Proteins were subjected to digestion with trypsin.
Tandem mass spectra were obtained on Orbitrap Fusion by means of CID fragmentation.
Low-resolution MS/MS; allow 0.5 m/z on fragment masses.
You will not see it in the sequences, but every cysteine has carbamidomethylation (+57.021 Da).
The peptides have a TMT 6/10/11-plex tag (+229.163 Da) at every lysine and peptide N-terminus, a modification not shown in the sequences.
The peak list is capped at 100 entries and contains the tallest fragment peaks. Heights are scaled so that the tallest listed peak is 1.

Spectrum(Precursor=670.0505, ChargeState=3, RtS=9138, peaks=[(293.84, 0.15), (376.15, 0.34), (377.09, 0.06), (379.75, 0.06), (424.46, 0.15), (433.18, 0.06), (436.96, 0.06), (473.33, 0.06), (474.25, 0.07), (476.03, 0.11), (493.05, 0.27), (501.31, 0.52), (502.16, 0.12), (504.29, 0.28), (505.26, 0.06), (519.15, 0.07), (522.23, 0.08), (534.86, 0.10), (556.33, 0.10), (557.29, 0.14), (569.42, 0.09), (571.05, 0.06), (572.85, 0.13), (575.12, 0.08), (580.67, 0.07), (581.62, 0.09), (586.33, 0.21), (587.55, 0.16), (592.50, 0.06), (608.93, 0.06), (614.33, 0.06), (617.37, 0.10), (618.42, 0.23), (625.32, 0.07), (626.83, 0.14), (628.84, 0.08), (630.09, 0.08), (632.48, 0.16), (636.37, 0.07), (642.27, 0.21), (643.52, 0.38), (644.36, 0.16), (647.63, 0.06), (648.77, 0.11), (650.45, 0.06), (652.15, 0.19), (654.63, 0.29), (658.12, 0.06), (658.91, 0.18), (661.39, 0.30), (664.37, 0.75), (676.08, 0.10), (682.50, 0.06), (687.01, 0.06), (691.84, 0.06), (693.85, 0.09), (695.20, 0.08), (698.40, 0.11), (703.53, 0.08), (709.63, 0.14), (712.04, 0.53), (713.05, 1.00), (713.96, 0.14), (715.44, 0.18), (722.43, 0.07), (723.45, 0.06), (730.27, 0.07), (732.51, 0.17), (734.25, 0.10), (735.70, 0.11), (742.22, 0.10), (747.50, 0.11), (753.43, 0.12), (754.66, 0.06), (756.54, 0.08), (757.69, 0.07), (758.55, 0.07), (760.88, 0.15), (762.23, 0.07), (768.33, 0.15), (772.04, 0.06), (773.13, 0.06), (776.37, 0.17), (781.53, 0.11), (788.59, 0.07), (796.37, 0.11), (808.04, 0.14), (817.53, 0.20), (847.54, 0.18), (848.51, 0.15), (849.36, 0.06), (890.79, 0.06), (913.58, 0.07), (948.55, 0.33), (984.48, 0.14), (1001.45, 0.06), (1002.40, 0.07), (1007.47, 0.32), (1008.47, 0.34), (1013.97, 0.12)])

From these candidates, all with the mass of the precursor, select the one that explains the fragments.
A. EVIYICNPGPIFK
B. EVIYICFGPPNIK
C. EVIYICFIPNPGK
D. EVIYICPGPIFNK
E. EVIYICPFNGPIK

Answer: E (EVIYICPFNGPIK).

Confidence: confident, 99%
What each peak is:
y1 376.15
y3 586.33
y3^2 293.84
y4 643.52
y7 1001.45
y7^2 501.31
y8^2 581.62
b4 734.25
b5 847.54
b6 1007.47
b6^2 504.29
b10^2 712.04
b12-H2O^2 808.04
prec-H2O^3 664.37
y1+i 377.09
y4+i 644.36